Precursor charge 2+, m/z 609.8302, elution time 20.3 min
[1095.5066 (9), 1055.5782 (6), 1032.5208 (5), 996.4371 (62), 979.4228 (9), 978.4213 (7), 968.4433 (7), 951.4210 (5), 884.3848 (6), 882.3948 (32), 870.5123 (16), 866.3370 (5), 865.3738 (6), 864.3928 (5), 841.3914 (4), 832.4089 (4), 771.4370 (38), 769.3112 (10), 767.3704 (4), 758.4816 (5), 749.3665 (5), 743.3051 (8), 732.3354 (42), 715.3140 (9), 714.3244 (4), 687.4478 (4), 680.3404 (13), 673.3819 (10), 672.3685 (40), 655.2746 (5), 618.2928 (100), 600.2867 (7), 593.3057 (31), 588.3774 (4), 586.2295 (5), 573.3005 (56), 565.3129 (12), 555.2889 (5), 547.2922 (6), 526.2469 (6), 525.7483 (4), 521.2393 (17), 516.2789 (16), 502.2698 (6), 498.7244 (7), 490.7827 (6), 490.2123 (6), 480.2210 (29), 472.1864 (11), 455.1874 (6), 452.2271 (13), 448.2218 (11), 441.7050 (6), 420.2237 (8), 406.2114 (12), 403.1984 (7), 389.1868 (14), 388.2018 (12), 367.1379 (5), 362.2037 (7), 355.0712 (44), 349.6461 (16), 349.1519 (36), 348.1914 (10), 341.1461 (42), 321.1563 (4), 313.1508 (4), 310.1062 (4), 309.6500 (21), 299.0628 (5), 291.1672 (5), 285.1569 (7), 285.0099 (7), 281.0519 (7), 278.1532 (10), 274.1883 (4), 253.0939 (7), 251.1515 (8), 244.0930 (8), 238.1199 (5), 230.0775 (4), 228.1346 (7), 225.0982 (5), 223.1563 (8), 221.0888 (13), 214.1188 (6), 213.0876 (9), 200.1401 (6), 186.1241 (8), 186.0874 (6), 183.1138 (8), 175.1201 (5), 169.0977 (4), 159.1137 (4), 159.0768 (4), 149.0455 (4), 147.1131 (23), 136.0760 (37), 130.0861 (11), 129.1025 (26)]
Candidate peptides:
1) YGQVVVGPAGSGK - near certain
Elemental formula: C54H87N15O17
Theoretical neutral mass: 1217.6404 Da
Precursor error: +4.4 ppm
Matched intensity: 30%
Bond coverage: 9 of 12
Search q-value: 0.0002
Residues the ladder does not order: G2-Q3, P8-A9, S11-G12
Peaks accounted for: 147.1131 (y1), 291.1672 (y3), 348.1914 (y4), 516.2789 (y6), 573.3005 (y7), 672.3685 (y8), 771.4370 (y9), 870.5123 (y10), 1055.5782 (y12), 349.1519 (b3), 448.2218 (b4), 547.2922 (b5), 129.1025 (y1-H2O), 130.0861 (y1-NH3), 186.1241 (y2-H2O), 555.2889 (y7-H2O), 490.7827 (y11-H2O++), 321.1563 (a3), 420.2237 (a4), 285.1569 (int. GQV), 313.1508 (int. PAGS), 136.0760 (imm(Y))
Likely interfering peptide: LNDHISSDNVNPDQMK (3+), giving 228.1346 (b2), 278.1532 (y2), 406.2114 (y3), 480.2210 (b4), 521.2393 (y4), 593.3057 (b5), 618.2928 (y5), 680.3404 (b6), 732.3354 (y6), 767.3704 (b7), 882.3948 (b8), 996.4371 (b9), 1095.5066 (b10)

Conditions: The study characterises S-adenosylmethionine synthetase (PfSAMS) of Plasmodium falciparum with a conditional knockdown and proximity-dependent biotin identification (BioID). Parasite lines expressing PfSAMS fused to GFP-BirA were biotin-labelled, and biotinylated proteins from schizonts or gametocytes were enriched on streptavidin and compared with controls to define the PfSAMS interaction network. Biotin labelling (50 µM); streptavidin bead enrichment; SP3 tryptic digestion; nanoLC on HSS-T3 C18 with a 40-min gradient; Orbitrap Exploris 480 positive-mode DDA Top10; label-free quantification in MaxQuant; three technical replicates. Sample details: organism: Plasmodium falciparum; strain: NF54; extract: streptavidin pull-down of biotinylated proteins; method: nanoLC-MS/MS Orbitrap Exploris 480 DDA positive mode. Enzymatic digestion was performed using trypsin. These are HCD spectra.